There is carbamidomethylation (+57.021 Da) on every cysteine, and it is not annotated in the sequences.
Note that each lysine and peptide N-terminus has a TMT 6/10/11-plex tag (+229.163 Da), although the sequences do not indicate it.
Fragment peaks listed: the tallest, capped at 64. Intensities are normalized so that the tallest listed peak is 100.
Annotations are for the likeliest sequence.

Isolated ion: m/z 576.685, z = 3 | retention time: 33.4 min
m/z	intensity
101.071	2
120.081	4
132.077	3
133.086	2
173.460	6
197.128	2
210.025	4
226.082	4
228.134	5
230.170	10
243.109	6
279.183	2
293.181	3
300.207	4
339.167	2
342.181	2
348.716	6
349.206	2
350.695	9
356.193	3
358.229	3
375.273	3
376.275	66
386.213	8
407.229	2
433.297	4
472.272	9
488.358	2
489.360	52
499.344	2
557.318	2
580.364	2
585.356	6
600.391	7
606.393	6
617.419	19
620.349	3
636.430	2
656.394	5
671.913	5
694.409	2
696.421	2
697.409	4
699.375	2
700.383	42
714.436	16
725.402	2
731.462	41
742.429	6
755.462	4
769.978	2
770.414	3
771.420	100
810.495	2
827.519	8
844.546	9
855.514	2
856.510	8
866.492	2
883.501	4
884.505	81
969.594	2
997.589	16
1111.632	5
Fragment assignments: y1 (376.28), y2 (489.36), y3 (617.42), y4 (731.46), y5 (844.55), b1 (358.23), b2 (472.27), b3 (585.36), b4 (700.38), b5 (771.42), b6 (884.51), b7 (997.59), b8 (1111.63), y3-NH3 (600.39), y4-NH3 (714.44), y5-NH3 (827.52), b6-H2O (866.49), a6 (856.51), a7 (969.59), int(NL) (228.13), int(NQ) (243.11), int(LNQ) (356.19), Q immonium (101.07), intact tag (230.17)
Call: QNLDALLNQLK (very high, 99%)
Modifications: only the fixed ones | Calculated mass: 1727.0347 Da | Source protein: Cytoplasmic dynein 1 heavy chain 1 (DYNC1H1, Q14204) | Species: Homo sapiens | Measured neutral mass: 1727.033 Da

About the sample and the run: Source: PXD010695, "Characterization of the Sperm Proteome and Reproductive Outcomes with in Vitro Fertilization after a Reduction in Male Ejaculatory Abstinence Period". The sample was taken from Homo sapiens. Sample conditions: material: sperm from semen; clinical group: normal. Proteins were cut into peptides with trypsin. The instrument was Orbitrap Fusion, and the fragmentation method was HCD.